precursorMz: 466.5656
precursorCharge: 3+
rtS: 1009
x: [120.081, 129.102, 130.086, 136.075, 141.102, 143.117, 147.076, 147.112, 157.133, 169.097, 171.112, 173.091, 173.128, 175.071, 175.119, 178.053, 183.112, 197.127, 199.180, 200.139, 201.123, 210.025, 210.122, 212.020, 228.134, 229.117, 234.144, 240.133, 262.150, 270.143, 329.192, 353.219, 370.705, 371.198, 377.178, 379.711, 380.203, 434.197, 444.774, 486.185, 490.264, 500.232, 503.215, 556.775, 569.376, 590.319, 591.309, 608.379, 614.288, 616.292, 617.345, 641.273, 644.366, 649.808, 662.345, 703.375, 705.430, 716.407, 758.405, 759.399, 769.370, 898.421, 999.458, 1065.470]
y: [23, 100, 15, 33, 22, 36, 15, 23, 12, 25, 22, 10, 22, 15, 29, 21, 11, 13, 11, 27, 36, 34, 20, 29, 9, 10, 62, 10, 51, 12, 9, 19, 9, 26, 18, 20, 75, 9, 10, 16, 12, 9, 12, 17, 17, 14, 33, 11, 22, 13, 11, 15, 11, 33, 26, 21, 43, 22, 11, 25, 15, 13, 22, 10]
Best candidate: VADLTEKYEDSK
Confidence in the match: very high
Mods: none
Calculated mass: 1396.6722 Da
Backbone bonds with an ion: 8 of 11
Fragment ions:
129.102,y1-H2O
130.086,y1-NH3
136.075,imm(Y)
143.117,a2
147.112,y1
171.112,b2
234.144,y2
500.232,y8 2+
556.775,y9 2+
614.288,y10 2+
641.273,y5
649.808,y11 2+
769.370,y6
999.458,y8

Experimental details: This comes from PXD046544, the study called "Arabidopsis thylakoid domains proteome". Sample species: Arabidopsis thaliana. Experimental condition: strain: Col-0; genotype: wild type; material: thylakoid grana fraction. Cleaved with trypsin. Peptides were fragmented with HCD and the spectra were recorded on Q Exactive.